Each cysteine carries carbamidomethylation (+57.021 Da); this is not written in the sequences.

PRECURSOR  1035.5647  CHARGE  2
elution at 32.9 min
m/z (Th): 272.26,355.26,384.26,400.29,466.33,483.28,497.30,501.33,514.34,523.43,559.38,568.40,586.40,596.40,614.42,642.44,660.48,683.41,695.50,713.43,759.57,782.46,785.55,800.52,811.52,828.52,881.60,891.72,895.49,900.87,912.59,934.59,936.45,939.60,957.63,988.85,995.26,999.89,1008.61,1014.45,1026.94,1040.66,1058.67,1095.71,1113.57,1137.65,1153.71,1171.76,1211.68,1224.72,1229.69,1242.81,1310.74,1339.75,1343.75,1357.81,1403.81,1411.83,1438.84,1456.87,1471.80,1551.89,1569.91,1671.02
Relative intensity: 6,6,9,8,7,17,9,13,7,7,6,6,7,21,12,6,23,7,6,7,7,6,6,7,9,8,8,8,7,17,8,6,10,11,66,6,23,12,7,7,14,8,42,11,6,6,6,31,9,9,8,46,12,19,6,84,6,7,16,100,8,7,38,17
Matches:
#1 VGDQTIVDALTPTVHTFKK, 0.99
Mods: none
Molecular formula: C93H152N24O29
Precursor error: -0.4 ppm
Intensity explained: 74%
Bond coverage: 12 of 18
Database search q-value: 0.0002
Observed mass: 2069.115 Da
Explained peaks: 523.43: y4; 660.48: y5; 759.57: y6; 957.63: y8; 1058.67: y9; 1171.76: y10; 1242.81: y11; 1357.81: y12; 1456.87: y13; 1569.91: y14; 785.55: y14++; 1671.02: y15; 272.26: b3; 400.29: b4; 501.33: b5; 614.42: b6; 713.43: b7; 828.52: b8; 1113.57: b11; 642.44: y5-H2O; 939.60: y8-H2O; 1040.66: y9-H2O; 1153.71: y10-H2O; 1224.72: y11-H2O; 1339.75: y12-H2O; 1438.84: y13-H2O; 1551.89: y14-H2O; 483.28: b5-H2O; 596.40: b6-H2O; 695.50: b7-H2O; 811.52: b8-NH3; 881.60: b9-H2O; 1095.71: b11-H2O; 800.52: a8; 1026.94: precursor-H2O++

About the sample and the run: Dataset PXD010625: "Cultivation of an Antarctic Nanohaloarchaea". Sample details: run type: fraction series; organism: Candidatus Nanohaloarchaeum antarcticus with Halorubrum lacusprofundi (enrichment co-culture); material: cells (whole cell protein extract); extract: SDS-PAGE gel slice, in-gel trypsin digest; fraction: gel slice below 52 kDa. Proteolysis was carried out with trypsin. Which instrument? Orbitrap Fusion Lumos. The fragment scans are low resolution (about ±0.5 m/z).